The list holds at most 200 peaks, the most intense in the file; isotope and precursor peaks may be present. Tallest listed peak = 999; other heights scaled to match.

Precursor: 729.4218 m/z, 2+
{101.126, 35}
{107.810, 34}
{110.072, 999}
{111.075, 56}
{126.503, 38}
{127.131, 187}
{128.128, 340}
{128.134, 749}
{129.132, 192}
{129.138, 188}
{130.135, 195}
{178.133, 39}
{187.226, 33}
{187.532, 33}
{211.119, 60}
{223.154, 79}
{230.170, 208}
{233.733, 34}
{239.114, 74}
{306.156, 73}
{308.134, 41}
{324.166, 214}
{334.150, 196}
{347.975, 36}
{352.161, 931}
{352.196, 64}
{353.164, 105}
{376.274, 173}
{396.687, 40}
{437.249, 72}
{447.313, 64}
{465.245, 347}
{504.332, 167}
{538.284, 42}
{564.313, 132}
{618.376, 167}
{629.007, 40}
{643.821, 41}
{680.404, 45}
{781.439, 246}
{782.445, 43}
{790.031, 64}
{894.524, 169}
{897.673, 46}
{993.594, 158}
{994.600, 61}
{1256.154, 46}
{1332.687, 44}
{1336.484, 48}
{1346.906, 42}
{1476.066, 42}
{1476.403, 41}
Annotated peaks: 376.274: y1 +K[+229.1629], 447.313: y2 +A, 504.332: y3 +G, 618.376: y4 +N, 781.439: y5 +Y, 894.524: y6 +L, 993.594: y7 +V, 352.161: b3 +[+42.0106]-ATH, 465.245: b4 +L, 564.313: b5 +V, 334.150: b3-H2O, 324.166: a3, 437.249: a4, 211.119: int(TH-CO), 239.114: int(TH), 352.196: int(THL), 110.072: imm H, 230.170: whole tag, 127.131: tag reporter, 128.128: tag reporter, 128.134: tag reporter, 129.132: tag reporter, 129.138: tag reporter, 130.135: tag reporter, 111.075: imm H isotope, 353.164: b3 isotope, 782.445: y5 isotope, 994.600: y7 isotope
Putative IDs:
#1 [+42.0106]-ATHLVLYNGAK[+229.1629] - confident
Calculated mass: 1456.8241 Da
Mass error: +3.4 ppm
Backbone bonds with an ion: 8 of 10
Protein's organism: Oryctolagus cuniculus
Measured neutral mass: 1456.829 Da

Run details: Taxonomy: Oryctolagus cuniculus. Recorded for this sample: strain: New Zealand White; material: left ventricular myocardium; tmt channels: daunorubicin-treated and saline control, 3 animals each. The enzyme used for digestion was trypsin. The mass spectrometer used was Q Exactive, with HCD as the fragmentation method.